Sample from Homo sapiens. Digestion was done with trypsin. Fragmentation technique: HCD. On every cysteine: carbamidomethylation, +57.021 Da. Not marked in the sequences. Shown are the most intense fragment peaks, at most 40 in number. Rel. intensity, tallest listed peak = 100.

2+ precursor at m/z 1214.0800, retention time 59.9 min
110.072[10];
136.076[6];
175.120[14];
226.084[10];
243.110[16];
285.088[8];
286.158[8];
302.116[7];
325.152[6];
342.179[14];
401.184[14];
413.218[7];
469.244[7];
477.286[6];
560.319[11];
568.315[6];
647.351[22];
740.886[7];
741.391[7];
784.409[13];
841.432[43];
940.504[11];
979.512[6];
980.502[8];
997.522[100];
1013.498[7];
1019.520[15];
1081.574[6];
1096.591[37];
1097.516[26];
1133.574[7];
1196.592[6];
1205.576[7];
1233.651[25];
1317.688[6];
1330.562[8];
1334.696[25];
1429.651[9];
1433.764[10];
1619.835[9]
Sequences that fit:
- VWDYNEGEVTHVGVGHSGNITR as its M+1 isotope 90%
Modified residues: none
Molecular formula: C105H156N32O35
Calculated mass: 2425.1411 Da
Bonds covered: 14 of 21
Protein's organism: Homo sapiens
Neutral mass: 2426.145 Da (M+1 peak)
Order not shown by the fragments: V1-W2, Y4-E6, G7-E8, G18-T21
Peak annotations:
| m/z | ion |
|---|---|
| 175.120 | y1 |
| 560.319 | y5 |
| 647.351 | y6 |
| 784.409 | y7 |
| 841.432 | y8 |
| 940.504 | y9 |
| 997.522 | y10 |
| 1096.591 | y11 |
| 1233.651 | y12 |
| 1334.696 | y13 |
| 1433.764 | y14 |
| 1619.835 | y16 |
| 1013.498 | y19(2+) |
| 286.158 | b2 |
| 401.184 | b3 |
| 1429.651 | b12 |
| 979.512 | y10-18 |
| 980.502 | y10-17 |
| 302.116 | WD internal |
| 110.072 | H immonium |
| 136.076 | Y immonium |